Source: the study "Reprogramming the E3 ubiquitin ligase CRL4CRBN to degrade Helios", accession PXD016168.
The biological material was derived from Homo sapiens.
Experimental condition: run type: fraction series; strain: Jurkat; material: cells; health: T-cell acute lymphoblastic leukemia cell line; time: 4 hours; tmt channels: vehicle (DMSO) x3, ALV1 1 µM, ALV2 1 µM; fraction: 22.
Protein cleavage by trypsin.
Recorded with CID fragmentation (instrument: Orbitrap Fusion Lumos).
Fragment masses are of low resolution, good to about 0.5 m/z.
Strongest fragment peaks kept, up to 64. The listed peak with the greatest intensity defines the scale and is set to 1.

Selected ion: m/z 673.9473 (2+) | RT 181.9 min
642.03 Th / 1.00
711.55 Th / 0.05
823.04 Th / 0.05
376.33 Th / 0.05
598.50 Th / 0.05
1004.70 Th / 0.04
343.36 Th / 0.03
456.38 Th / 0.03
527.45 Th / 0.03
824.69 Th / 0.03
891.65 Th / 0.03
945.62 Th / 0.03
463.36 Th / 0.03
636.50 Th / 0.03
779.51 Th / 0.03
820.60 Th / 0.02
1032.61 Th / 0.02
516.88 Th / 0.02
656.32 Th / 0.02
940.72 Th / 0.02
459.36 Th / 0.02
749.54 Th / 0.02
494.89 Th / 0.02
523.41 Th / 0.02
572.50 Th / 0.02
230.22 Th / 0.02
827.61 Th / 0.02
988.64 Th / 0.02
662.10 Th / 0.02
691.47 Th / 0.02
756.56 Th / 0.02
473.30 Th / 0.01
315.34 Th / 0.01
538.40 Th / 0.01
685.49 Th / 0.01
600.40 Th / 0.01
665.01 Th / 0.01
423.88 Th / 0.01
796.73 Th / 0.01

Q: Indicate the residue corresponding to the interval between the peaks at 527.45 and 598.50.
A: The separation is 71.05, consistent with alanine (A) at residue mass 71.04.

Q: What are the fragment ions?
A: y1 376.33, y2 523.41, y3 636.50, y4 749.54, y5 820.60, y6 891.65, y7 1004.70, b1 343.36, b2 456.38, b3 527.45, b4 598.50, b5 711.55, b6 824.69, a1 315.34

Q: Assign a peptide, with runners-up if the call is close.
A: [TMT6plex]-ILAAIIM[Oxidation]K[TMT6plex] - 99%

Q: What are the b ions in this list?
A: b1, b2, b3, b4, b5 and b6.

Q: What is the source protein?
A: Double-stranded RNA-specific adenosine deaminase (ADAR, P55265), residues 868 to 875.

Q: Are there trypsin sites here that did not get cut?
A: No, none.